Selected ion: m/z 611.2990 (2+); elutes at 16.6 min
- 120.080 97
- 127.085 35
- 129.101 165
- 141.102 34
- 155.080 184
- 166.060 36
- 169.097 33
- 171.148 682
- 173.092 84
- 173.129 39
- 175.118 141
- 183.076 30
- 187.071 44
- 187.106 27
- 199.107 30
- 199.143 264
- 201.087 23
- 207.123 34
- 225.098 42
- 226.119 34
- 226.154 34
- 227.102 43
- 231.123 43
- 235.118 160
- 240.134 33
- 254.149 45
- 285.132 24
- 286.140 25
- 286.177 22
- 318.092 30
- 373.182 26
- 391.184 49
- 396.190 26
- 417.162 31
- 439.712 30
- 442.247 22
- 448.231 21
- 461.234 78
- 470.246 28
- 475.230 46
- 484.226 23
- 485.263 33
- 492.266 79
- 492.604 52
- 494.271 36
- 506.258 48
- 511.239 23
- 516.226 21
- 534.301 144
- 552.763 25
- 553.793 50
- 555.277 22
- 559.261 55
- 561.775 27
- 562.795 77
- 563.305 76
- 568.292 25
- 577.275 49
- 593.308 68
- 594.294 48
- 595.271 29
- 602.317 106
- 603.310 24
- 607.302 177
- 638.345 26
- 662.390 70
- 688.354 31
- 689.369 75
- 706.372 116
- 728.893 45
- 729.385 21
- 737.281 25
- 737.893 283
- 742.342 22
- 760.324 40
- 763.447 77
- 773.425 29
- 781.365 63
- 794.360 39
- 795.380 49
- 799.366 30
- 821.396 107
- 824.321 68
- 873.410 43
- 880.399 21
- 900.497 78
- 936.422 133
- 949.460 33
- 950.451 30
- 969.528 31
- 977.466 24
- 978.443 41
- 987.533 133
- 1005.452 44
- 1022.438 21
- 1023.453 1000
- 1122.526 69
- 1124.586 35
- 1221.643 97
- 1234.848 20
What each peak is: 175.118 y1 +R; 506.258 y4 +ETT; 607.302 y5 +T; 706.372 y6 +V; 821.396 y7 +D; 936.422 y8 +D; 1023.453 y9 +S; 1122.526 y10 +V; 561.775 y10++; 199.143 b2 +VV; 286.177 b3 +S; 516.226 b5 +DD; 688.354 y6-H2O; 1005.452 y9-H2O; 552.763 y10-H2O++; 171.148 a2; 169.097 internal VS-H2O; 187.106 internal VS; 318.092 internal SDD; 417.162 internal VSDD
Proposed peptide: VVSDDVTETTR (prob. 99%)
PTMs: none
Chemical formula: C49H84N14O22
Theoretical neutral mass: 1220.5885 Da
Precursor mass error: -4.1 ppm
Share of listed intensity explained: 42%
Bonds covered: 8 of 10
Order taken from the database: E8-T10

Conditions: Derived from Caenorhabditis elegans. Conditions of this sample: material: embryos; treatment: heat stress (26 °C); extract: GFP-Trap immunoprecipitation. For digestion, trypsin was used. Instrument used: Orbitrap Exploris 480. Fragmentation used: HCD.